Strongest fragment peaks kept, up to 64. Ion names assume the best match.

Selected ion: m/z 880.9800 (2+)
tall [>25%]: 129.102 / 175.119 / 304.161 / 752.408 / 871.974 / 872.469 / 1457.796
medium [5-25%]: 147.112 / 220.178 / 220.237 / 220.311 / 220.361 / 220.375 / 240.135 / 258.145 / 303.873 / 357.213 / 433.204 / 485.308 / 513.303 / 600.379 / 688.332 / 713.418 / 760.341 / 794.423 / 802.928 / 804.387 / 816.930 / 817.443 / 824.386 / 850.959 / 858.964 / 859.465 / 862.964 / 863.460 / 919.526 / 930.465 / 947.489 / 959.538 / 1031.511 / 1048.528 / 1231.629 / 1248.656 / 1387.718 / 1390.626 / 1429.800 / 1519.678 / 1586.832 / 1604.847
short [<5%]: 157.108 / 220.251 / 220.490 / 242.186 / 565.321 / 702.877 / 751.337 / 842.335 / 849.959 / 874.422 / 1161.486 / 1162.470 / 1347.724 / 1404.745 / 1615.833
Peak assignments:
y1-H2O 157.11
y1 175.12
b2-H2O 240.14
b2 258.15
y2 304.16
b3 357.21
y3 433.20
a5 485.31
b5 513.30
y13++ 702.88
b7 713.42
y14++ 752.41
y15++ 816.93
p-H2O++ 871.97
p-NH3++ 872.47
y8-NH3 930.47
y8 947.49
y9-NH3 1031.51
y11-NH3 1231.63
y11 1248.66
y12 1347.72
y13-NH3 1387.72
y13 1404.75
a14 1429.80
b14 1457.80
b15 1586.83
y15-NH3 1615.83
Possible identities: {"KEVGVSITGTTVREER": "99%"}
Formula: C73H129N23O27; Theoretical neutral mass: 1759.9428 Da; Mass error: +1.5 ppm; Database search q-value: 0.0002; Taxon: Homo sapiens; Order not fixed by the main ion series: S6-I7, G9-R13

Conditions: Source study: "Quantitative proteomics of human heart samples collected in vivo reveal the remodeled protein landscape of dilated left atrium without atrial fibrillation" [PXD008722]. Organism of origin: Homo sapiens. The sample: material: right atrium biopsy; clinical group: mitral valve regurgitation; fraction: 1. Protease used: trypsin. Precursors were fragmented using HCD; instrument: Q Exactive.